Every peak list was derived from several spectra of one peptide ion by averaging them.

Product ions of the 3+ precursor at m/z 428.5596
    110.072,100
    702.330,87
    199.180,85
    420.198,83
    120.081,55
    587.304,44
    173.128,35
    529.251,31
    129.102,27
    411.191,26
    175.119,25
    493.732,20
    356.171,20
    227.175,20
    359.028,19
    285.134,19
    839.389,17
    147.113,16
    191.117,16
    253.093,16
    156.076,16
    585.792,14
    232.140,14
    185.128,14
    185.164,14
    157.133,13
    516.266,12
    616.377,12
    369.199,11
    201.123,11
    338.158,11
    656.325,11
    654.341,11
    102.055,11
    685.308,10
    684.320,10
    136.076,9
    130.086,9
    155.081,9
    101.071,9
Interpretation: IIAFHN[+0.9840]AFHGR
Confidence: confident, 99%
Modifications: deamidation on N6; Bonds covered: 10 of 10; Protein's organism: Escherichia coli
Assigned peaks:
    110.072,100 "imm(H)"
    702.330,87 "y6"
    199.180,85 "a2"
    420.198,83 "y7++"
    120.081,55 "imm(F)"
    587.304,44 "y5"
    173.128,35 "n/a"
    529.251,31 "y9++"
    129.102,27 "n/a"
    411.191,26 "n/a"
    175.119,25 "y1"
    493.732,20 "y8++"
    356.171,20 "internal-AFH"
    227.175,20 "b2"
    359.028,19 "n/a"
    285.134,19 "internal-FH"
    839.389,17 "y7"
    147.113,16 "n/a"
    191.117,16 "n/a"
    253.093,16 "internal-HN[+0.9840]"
    156.076,16 "n/a"
    585.792,14 "y10++"
    232.140,14 "y2"
    185.128,14 "internal-IA"
    185.164,14 "n/a"
    157.133,13 "internal-IA-CO"
    516.266,12 "y4"
    616.377,12 "n/a"
    369.199,11 "y3"
    201.123,11 "n/a"
    338.158,11 "n/a"
    656.325,11 "n/a"
    654.341,11 "n/a"
    102.055,11 "n/a"
    685.308,10 "y6-NH3"
    684.320,10 "n/a"
    136.076,9 "n/a"
    130.086,9 "n/a"
    155.081,9 "n/a"
    101.071,9 "n/a"

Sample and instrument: Sample species: Escherichia coli. Fragmentation = HCD.